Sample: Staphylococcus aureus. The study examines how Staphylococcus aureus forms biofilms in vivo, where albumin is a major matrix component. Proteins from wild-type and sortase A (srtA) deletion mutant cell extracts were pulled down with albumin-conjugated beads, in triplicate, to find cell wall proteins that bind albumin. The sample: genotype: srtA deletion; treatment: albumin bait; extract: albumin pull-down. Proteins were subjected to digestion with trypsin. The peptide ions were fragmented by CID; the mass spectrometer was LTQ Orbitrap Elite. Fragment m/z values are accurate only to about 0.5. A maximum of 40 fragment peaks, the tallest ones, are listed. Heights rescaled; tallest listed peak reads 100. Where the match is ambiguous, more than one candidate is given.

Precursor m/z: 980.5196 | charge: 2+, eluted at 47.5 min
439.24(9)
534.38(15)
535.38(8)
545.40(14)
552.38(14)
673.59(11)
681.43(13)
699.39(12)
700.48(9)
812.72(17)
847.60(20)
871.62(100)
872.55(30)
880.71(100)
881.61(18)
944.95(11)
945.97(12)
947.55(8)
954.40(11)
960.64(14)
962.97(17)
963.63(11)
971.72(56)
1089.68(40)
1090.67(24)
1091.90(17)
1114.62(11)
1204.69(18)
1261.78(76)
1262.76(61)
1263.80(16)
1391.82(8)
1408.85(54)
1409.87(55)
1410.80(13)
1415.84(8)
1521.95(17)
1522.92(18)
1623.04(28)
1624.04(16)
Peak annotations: 545.40: y5, 673.59: y6 +K, 847.60: y7 +C[Propionamide], 960.64: y8 +L, 1089.68: y9 +E, 1204.69: y10 +D, 1261.78: y11 +G, 1408.85: y12 +F, 1521.95: y13 +L, 1623.04: y14 +T, 880.71: y15++ +H, 439.24: b4, 552.38: b5 +L, 699.39: b6 +F, 871.62: b8 +GD, 1415.84: b12, 1391.82: y12-NH3, 534.38: b5-H2O, 681.43: b6-H2O, 971.72: p-H2O++, 872.55: b8 iso1, 1090.67: y9 iso1, 1262.76: y11 iso1, 1409.87: y12 iso1, 1522.92: y13 iso1, 1624.04: y14 iso1
Leading candidate: SLHTLFGDELC[Propionamide]KVASLR - 90%
Calculated mass: 1959.0248 Da; Precursor mass error: -0.1 ppm; Bonds covered: 11 of 16; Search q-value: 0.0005; Protein: Albumin (ALB, P02769); Protein positions: 89-105; Measured neutral mass: 1959.025 Da; Order not shown by the fragments: S1-L2, V13-R17